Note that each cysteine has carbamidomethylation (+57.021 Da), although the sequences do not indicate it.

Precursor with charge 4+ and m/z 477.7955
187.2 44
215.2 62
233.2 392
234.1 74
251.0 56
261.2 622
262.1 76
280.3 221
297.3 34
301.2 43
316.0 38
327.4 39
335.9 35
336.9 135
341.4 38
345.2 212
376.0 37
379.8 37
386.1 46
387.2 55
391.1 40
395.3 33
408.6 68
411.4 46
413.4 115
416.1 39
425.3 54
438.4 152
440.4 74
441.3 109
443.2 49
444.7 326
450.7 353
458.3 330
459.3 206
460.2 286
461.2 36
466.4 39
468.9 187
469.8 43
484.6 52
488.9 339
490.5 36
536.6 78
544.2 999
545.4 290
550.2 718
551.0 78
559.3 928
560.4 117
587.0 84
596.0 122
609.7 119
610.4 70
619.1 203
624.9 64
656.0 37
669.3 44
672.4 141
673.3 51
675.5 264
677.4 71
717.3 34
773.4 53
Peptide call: IFPPKPKDVLTITLTPK (confidence 0.99)
Modified residues: none; Calculated monoisotopic mass: 1907.1496 Da; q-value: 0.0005; Specificity: one end was not made by the enzyme; Order not fixed by the main ion series: I1-F2, P3-T11, T15-K17
Fragment assignments: 233.2 a2 | 261.2 b2 | 280.3 y5^2 | 336.9 y6^2 | 345.2 y3 | 441.3 y4-NH3 | 450.7 b12^3 | 458.3 y4 | 559.3 y5 | 560.4 y5 M+1 | 619.1 b11^2 | 672.4 y6 | 673.3 y6 M+1 | 675.5 b12^2

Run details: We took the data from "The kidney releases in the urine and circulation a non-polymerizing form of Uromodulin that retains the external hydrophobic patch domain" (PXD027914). The analysed material came from Homo sapiens. Conditions of this sample: method: Orbitrap Fusion Lumos, chymotrypsin digest, CID. The peptides come from proteins digested with chymotrypsin. Acquired with CID fragmentation. The fragment scans are low resolution (about ±0.5 m/z).